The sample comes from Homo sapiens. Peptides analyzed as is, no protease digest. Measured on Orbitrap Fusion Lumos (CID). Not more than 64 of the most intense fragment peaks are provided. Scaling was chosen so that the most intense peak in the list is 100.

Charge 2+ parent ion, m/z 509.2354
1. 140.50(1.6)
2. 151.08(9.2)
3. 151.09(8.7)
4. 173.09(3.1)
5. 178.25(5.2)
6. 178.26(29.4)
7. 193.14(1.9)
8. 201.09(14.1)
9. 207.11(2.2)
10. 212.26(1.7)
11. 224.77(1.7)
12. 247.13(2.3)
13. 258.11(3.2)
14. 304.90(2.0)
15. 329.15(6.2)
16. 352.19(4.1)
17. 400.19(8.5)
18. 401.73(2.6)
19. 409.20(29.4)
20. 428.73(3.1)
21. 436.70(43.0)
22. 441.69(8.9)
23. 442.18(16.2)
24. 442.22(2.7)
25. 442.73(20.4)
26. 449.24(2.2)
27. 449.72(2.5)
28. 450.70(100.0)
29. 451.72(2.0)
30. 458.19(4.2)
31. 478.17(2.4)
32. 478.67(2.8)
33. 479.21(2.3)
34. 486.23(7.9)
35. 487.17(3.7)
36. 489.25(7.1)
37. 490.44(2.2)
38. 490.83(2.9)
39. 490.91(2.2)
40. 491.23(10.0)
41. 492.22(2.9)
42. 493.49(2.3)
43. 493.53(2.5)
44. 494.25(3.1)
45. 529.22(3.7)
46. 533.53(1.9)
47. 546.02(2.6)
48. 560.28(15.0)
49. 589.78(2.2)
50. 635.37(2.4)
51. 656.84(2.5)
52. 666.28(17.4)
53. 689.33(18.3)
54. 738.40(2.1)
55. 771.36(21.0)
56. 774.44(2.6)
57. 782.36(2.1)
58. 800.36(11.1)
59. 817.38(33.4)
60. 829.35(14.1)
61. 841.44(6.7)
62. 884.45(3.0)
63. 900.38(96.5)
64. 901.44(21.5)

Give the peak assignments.
352.19: y3 | 489.25: y4 | 560.28: y5 | 689.33: y6 | 817.38: y7 | 409.20: y7 2+ | 201.09: b2 | 329.15: b3 | 458.19: b4 | 529.22: b5 | 666.28: b6 | 829.35: b7 | 900.38: b8 | 450.70: b8 2+ | 800.36: y7-NH3 | 400.19: y7-H2O 2+ | 441.69: b8-H2O 2+ | 442.18: b8-NH3 2+ | 173.09: a2 | 258.11: internal EQ

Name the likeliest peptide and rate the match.
AEQEAHYAV
Assignment confidence: 99%
Could also be: none close

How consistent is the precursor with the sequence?
The theoretical value, m/z 509.2354, yields a relative error of -0.1 ppm.

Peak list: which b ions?
b2, b3, b4, b5, b6, b7 and b8.

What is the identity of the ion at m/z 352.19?
The ion observed at m/z 352.19 is y3. It represents the last 3 residues (YAV), charge 1+.